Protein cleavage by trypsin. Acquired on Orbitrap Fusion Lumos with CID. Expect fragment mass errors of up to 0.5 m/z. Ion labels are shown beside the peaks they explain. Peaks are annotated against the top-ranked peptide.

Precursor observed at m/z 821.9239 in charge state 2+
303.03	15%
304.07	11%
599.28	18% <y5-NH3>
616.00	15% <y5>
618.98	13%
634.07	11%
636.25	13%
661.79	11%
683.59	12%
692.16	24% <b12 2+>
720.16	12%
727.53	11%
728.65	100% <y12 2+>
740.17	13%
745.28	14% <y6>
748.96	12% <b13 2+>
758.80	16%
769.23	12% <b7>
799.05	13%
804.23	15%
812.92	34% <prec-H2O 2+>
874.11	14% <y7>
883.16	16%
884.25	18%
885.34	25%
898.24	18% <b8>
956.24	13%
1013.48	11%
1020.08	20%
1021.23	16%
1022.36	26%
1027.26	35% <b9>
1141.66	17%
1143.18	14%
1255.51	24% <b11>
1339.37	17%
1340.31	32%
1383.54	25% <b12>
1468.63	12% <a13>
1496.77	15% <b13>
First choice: GEIAELREENNQLK (secure, 99%)
PTMs: none | Theoretical neutral mass: 1641.8322 Da | Intensity explained: 49% | Backbone bonds with an ion: 7 of 13 | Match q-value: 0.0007 | Residues the ladder does not order: G1-E2, I3-R7